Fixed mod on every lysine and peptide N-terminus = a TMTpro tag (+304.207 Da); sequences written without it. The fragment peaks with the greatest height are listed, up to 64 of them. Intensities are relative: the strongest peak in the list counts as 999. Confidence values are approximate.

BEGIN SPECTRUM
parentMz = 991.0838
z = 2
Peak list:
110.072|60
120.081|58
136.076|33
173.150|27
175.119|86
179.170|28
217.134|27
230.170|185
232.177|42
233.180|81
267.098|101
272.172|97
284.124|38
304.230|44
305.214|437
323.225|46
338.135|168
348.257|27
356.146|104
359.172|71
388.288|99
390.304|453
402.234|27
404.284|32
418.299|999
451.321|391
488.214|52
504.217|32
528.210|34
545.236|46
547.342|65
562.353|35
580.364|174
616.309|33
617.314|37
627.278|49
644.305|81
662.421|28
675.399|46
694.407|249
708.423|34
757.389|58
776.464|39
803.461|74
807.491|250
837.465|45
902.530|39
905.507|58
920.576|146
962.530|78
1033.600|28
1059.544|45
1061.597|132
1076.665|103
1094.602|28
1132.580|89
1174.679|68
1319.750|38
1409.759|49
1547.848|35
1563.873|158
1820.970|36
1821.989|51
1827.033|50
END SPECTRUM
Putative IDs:
1. LPFNEGVILNEK (0.99)
Modified residues: only the fixed ones
Formula: C79[13C]14H151N17[15N]4O25
Theoretical neutral mass: 1980.1541 Da
Mass error: -0.5 ppm
Explained intensity: 65%
Bonds covered: 10 of 11
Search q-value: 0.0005
Source protein: ATP-binding cassette sub-family B member 10, mitochondrial (ABCB10, Q9NRK6)
Location: 475-486
Species: Homo sapiens
Residues the ladder does not order: P2-F3
Annotated peaks: b1 = 418.30, a1 = 390.30, tag ion = 305.21, y1 = 451.32, y4 = 807.49, y3 = 694.41, y2 = 580.36, y11 = 1563.87, y5 = 920.58, b7 = 1061.60, y7 = 1076.67, int(PFNEGV) = 644.31, b6 = 962.53, int(PFN) = 359.17, b8 = 1174.68, b5 = 905.51, immonium F = 120.08, int(PFNE) = 488.21, int(PFNEG) = 545.24, b4 = 776.46, y9 = 1319.75, y2-H2O = 562.35, b3 = 662.42, a7 = 1033.60

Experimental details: The specimen is from Homo sapiens. Proteins were cut into peptides with trypsin. Instrument | Q Exactive HF-X. Fragments with a clear isotope pattern were recalculated as singly charged ions.